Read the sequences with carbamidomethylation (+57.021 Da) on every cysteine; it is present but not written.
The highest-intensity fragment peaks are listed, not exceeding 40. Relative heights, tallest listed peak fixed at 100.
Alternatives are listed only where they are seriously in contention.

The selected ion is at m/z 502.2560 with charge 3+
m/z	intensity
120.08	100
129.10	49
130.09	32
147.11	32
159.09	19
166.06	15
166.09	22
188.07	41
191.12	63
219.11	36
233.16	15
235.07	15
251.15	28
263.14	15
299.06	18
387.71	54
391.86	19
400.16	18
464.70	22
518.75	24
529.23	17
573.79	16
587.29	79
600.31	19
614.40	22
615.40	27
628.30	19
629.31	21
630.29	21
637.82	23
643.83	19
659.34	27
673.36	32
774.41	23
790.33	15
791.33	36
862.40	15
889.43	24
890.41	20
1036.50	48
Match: AFIHFDERDGAVK, probability 0.99
Chemical formula: C68H101N19O20
Theoretical neutral mass: 1503.7470 Da
Error: -0.6 ppm
Intensity explained: 58%
Backbone bonds with an ion: 7 of 12
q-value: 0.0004
Protein: Heterogeneous nuclear ribonucleoprotein Q (SYNCRIP, O60506)
Residues whose order the peaks leave open: A1-F2, E7-A11
Peak labels: y1 = 147.11, y7 = 774.41, y7^2 = 387.71, y8 = 889.43, y9 = 1036.50, y9^2 = 518.75, y10^2 = 587.29, y10^3 = 391.86, y11^2 = 643.83, b2 = 219.11, b11^2 = 630.29, y1-H2O = 129.10, y1-NH3 = 130.09, a2 = 191.12, internal IH = 251.15, internal HFD = 400.16, immonium F = 120.08

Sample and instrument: This one is from Homo sapiens. The proteins underwent chymotrypsin digestion. Fragmentation was carried out by HCD, with Orbitrap Eclipse as the instrument.